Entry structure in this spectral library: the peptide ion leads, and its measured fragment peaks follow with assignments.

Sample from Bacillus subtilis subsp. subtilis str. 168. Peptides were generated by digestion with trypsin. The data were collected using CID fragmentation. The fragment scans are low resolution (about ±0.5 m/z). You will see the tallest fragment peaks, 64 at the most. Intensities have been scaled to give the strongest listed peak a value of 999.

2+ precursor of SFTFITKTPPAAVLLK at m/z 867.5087
318.10[88] (b3-18)
392.24[56]
465.22[159] (b4-18)
505.18[84]
548.29[69]
550.38[55]
568.16[67]
578.25[103] (b5-18)
596.32[120] (b5)
615.54[127]
623.09[59]
631.79[86]
632.46[60]
661.50[82]
662.43[87]
667.66[62]
672.20[179]
673.01[77]
679.50[100] (b6-18)
681.66[130] (b13^2)
697.39[102] (b6)
699.86[77]
711.64[63] (y7)
720.78[170]
729.68[73]
738.20[95] (b14^2)
750.65[177] (y14^2)
752.62[54]
753.68[93]
762.37[54]
763.55[114]
764.58[51]
777.50[103]
808.58[999] (y8)
809.58[352] (y8+i)
810.56[64]
825.55[75] (b7)
849.65[122]
850.58[53]
858.43[143] (parent-18^2)
859.17[65]
890.57[99]
891.70[143] (y9-18)
892.69[75] (y9-18+i)
908.68[107]
909.62[810] (y9)
910.66[438] (y9+i)
926.57[498] (b8)
927.55[165] (b8+i)
1037.73[290] (y10)
1038.82[163] (y10+i)
1067.66[84]
1138.75[630] (y11)
1139.83[272] (y11+i)
1140.76[65]
1229.69[497]
1230.69[288]
1251.88[72] (y12)
1252.94[87]
1262.68[51] (b12)
1342.84[50]
1361.84[64] (b13)
1362.89[67] (b13+i)
1475.97[62]
ID confidence: 0.99

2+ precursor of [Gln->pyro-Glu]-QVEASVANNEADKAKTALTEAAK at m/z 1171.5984
340.28[198] (b3)
411.28[351] (b4)
468.30[200]
480.31[512] (b5-18)
519.43[249] (y5)
579.62[321]
615.31[199]
632.49[177] (y6)
668.53[185] (b7)
784.48[338]
804.58[590] (y8)
816.00[208]
838.13[224] (y16^2)
864.85[184]
870.98[235]
873.68[442] (y17^2)
896.58[259] (b9)
932.61[293] (y9)
967.11[321]
985.81[272]
1001.42[217]
1002.38[532] (y20^2)
1003.75[653] (y10)
1004.90[219] (y10+i)
1013.91[245]
1025.63[445] (b10)
1028.65[182]
1049.87[190]
1063.65[345]
1079.59[257] (b11-17)
1089.83[614]
1090.89[238]
1099.55[304]
1107.99[457]
1119.39[253]
1130.47[291]
1131.75[999] (y11)
1132.80[767] (y11+i)
1141.39[286]
1154.15[595]
1155.02[410]
1246.81[293] (y12)
1301.84[372]
1315.91[331]
1318.01[320] (y13)
1319.04[237] (y13+i)
1392.83[178] (b14-18)
1393.81[207] (b14-17)
1410.80[237] (b14)
1415.00[216]
1416.05[176]
1447.00[272] (y14)
1529.92[253]
1539.89[388]
1561.94[207]
1601.05[194]
1618.06[172]
1674.98[406] (y16)
1712.03[231]
1729.05[204] (y17-17)
1746.14[567] (y17)
1747.18[229] (y17+i)
1824.01[187] (b18)
1825.08[177] (b18+i)
ID confidence: 0.99

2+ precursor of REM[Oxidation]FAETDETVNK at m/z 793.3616
244.13[12]
261.11[42] (y2)
407.19[59]
461.27[25] (y4)
462.38[11]
554.99[12]
572.53[21]
579.29[22]
580.32[11]
587.18[14]
590.33[81] (y5)
591.43[24] (y5+i)
595.88[14]
604.91[33]
613.90[17]
640.61[11]
651.34[13]
730.76[11]
739.64[13]
744.03[20]
748.30[17]
749.39[22]
752.77[99]
753.50[31]
757.79[11]
761.58[999]
762.42[36]
763.58[11]
771.21[15]
774.44[24]
775.54[82]
776.52[33]
780.44[63] (b6)
781.39[28] (b6+i)
783.60[39]
784.57[102] (parent-18^2)
785.45[15]
806.47[21] (y7)
863.37[12]
881.41[22] (b7)
932.42[36]
933.48[33]
996.44[127] (b8)
997.45[44] (b8+i)
1125.55[64] (b9)
1126.50[29] (b9+i)
1144.73[12]
1162.57[19]
1208.63[25] (b10-18)
1209.64[15]
1226.60[45] (b10)
1227.63[22] (b10+i)
1261.71[40]
1262.76[27]
1281.75[16]
1297.70[15]
1307.61[13] (b11-18)
1308.70[17]
1325.65[92] (b11)
1326.76[65] (b11+i)
1376.79[11]
1439.71[38] (b12)
1440.73[36] (b12+i)
1441.79[14]
ID confidence: 0.99